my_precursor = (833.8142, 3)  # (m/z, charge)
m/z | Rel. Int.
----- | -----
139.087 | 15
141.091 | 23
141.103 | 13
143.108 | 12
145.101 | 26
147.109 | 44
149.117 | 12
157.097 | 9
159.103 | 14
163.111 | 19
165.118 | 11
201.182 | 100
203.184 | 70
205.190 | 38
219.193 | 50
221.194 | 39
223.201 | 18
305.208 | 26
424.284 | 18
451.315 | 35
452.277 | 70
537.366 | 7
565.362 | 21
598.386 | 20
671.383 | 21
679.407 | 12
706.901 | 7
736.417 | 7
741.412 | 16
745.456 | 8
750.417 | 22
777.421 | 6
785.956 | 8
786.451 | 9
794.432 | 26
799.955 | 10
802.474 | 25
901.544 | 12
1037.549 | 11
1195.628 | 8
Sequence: (+304.21)-FINDK(+304.21)DASVVGFFK(+304.21) (0.99)
Intensity explained: 36%; Bonds covered: 12 of 13; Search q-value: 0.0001; Protein: Protein disulfide-isomerase (Pdia3, D3K382); Location: 148-161; Neutral mass: 2498.421 Da; Order not shown by the fragments: K5-D6
Assignments: 424.284 -> a1, 451.315 -> y1, 452.277 -> b1, 537.366 -> a2, 565.362 -> b2, 598.386 -> y2, 671.383 -> b6++, 679.407 -> b3, 706.901 -> b7++, 741.412 -> b8-H2O++, 745.456 -> y3, 750.417 -> b8++, 794.432 -> b4, 799.955 -> b9++, 802.474 -> y4, 901.544 -> y5

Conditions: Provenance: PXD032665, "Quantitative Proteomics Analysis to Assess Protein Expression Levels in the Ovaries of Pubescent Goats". Material from Capra hircus was analysed. Conditions of this sample: strain: Anhui white goat; material: ovary; itraq mix: prepubertal and pubertal ovaries. Cleavage enzyme: trypsin. Tandem mass spectra were obtained on Q Exactive HF.